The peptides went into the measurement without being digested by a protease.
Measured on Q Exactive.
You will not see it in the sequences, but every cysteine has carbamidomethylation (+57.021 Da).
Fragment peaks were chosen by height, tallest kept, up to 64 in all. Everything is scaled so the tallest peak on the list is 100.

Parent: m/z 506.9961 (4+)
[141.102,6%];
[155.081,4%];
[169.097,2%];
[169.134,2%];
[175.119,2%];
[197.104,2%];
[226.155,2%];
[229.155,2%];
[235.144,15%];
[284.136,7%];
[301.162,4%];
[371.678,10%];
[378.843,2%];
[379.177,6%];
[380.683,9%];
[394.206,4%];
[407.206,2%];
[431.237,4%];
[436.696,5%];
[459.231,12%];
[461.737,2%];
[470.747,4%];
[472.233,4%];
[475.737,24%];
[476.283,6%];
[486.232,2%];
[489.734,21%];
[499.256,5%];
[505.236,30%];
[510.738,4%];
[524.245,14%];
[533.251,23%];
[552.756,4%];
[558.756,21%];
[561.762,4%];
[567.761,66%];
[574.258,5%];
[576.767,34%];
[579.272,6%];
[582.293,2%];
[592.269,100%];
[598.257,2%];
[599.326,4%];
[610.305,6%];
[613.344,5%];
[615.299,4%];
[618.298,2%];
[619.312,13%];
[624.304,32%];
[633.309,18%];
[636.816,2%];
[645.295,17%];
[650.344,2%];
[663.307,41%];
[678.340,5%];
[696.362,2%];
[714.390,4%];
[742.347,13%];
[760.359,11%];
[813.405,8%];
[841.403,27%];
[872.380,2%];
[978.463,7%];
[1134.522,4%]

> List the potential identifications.
YVCRVYHSSLPASGRSAD (99%)

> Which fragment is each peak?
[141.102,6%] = PA-CO internal;
[155.081,4%] = unassigned;
[169.097,2%] = PA internal;
[169.134,2%] = unassigned;
[175.119,2%] = unassigned;
[197.104,2%] = unassigned;
[226.155,2%] = unassigned;
[229.155,2%] = unassigned;
[235.144,15%] = a2;
[284.136,7%] = unassigned;
[301.162,4%] = SGR internal;
[371.678,10%] = y8-H2O^2;
[378.843,2%] = unassigned;
[379.177,6%] = unassigned;
[380.683,9%] = y8^2;
[394.206,4%] = unassigned;
[407.206,2%] = unassigned;
[431.237,4%] = unassigned;
[436.696,5%] = unassigned;
[459.231,12%] = unassigned;
[461.737,2%] = unassigned;
[470.747,4%] = unassigned;
[472.233,4%] = unassigned;
[475.737,24%] = unassigned;
[476.283,6%] = unassigned;
[486.232,2%] = unassigned;
[489.734,21%] = b7^2;
[499.256,5%] = unassigned;
[505.236,30%] = y5;
[510.738,4%] = unassigned;
[524.245,14%] = b8-H2O^2;
[533.251,23%] = b8^2;
[552.756,4%] = unassigned;
[558.756,21%] = unassigned;
[561.762,4%] = unassigned;
[567.761,66%] = b9-H2O^2;
[574.258,5%] = y6-H2O;
[576.767,34%] = b9^2;
[579.272,6%] = b4;
[582.293,2%] = unassigned;
[592.269,100%] = y6;
[598.257,2%] = unassigned;
[599.326,4%] = unassigned;
[610.305,6%] = unassigned;
[613.344,5%] = unassigned;
[615.299,4%] = unassigned;
[618.298,2%] = unassigned;
[619.312,13%] = unassigned;
[624.304,32%] = b10-H2O^2;
[633.309,18%] = b10^2;
[636.816,2%] = unassigned;
[645.295,17%] = y7-H2O;
[650.344,2%] = a5;
[663.307,41%] = y7;
[678.340,5%] = b5;
[696.362,2%] = unassigned;
[714.390,4%] = unassigned;
[742.347,13%] = y8-H2O;
[760.359,11%] = y8;
[813.405,8%] = a6;
[841.403,27%] = b6;
[872.380,2%] = unassigned;
[978.463,7%] = b7;
[1134.522,4%] = b9-H2O

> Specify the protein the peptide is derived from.
Tapasin (Tapbp, Q9R233, Mus musculus), residues 383 to 400.

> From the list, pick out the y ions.
y5, y6, y7 and y8.

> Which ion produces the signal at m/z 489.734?
m/z 489.734 is assigned as b7^2, that is, the first 7 residues (YVCRVYH), charge 2+.

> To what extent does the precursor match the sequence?
The calculated m/z comes out at 506.9956, for an error of +0.9 ppm.